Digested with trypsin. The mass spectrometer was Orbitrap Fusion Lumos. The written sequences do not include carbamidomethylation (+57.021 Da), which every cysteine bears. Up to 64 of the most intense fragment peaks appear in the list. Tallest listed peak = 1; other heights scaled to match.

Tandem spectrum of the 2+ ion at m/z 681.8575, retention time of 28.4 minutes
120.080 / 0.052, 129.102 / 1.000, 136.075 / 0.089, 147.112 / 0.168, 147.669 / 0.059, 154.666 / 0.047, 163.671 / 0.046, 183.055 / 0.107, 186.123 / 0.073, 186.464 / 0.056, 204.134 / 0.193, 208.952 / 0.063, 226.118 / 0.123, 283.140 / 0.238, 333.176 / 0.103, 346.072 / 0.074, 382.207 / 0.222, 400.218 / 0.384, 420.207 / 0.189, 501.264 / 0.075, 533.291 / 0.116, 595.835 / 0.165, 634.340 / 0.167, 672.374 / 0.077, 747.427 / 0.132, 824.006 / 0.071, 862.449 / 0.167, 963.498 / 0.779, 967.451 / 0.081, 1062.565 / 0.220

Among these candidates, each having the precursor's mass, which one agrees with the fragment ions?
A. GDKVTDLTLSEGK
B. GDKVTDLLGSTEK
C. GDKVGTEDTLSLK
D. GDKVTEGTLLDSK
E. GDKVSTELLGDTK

A

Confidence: confident
Matched peaks: [(147.112, "y1"), (204.134, "y2"), (333.176, "y3"), (420.207, "y4"), (533.291, "y5"), (634.340, "y6"), (747.427, "y7"), (862.449, "y8"), (963.498, "y9"), (1062.565, "y10"), (595.835, "y11++"), (400.218, "b4"), (501.264, "b5"), (129.102, "y1-H2O"), (186.123, "y2-H2O"), (283.140, "b3-H2O"), (382.207, "b4-H2O")]